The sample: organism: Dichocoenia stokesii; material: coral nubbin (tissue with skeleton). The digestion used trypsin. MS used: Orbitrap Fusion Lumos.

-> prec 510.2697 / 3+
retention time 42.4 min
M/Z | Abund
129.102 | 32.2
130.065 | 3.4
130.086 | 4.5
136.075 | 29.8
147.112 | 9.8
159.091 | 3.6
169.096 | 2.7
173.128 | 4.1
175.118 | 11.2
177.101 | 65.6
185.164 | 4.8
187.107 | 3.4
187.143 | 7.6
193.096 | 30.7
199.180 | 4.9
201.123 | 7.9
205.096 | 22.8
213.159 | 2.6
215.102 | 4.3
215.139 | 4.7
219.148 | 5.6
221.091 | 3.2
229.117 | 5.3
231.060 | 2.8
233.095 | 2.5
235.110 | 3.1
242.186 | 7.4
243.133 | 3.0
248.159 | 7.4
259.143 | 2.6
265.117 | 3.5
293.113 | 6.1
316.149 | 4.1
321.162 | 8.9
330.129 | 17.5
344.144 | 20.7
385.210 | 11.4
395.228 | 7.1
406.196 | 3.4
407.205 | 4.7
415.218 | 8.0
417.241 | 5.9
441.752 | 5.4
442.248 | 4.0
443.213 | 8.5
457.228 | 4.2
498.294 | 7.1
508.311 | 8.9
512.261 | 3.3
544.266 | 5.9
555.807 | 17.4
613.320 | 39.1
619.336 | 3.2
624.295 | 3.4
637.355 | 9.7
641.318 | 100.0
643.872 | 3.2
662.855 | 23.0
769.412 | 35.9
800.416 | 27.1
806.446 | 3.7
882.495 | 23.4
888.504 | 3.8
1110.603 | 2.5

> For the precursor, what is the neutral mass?
The m/z less the proton mass (1.00728), all multiplied by 3, is 1527.787 Da.

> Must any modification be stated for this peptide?
No, none to report.

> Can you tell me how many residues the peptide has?
The peptide has 13 residues.

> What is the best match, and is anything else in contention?
GFVDDIIKPHMTR
How sure: confident
Not ruled out: -

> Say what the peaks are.
y(5)+ at 641.318 | a(2)+ at 177.101 | y(10)++ at 613.320 | y(6)+ at 769.412 | y(7)+ at 882.495 | y(11)++ at 662.855 | b(2)+ at 205.096 | internal-DDI at 344.144 | internal-VDD at 330.129 | y(9)++ at 555.807 | y(6)++ at 385.210 | y(1)+ at 175.118 | y(5)++ at 321.162 | internal-VDDI at 443.213 | internal-DI-CO at 201.123 | internal-IK at 242.186 | y(8)++ at 498.294 | y(4)+ at 544.266 | y(7)++ at 441.752 | internal-DI at 229.117 | y(3)+ at 407.205 | internal-VD at 215.102 | internal-DDII at 457.228 | internal-VD-CO at 187.107 | y(5)-NH3+ at 624.295 | internal-DD at 231.060 | y(2)-NH3+ at 259.143 | internal-MT at 233.095 | y(9)+ at 1110.603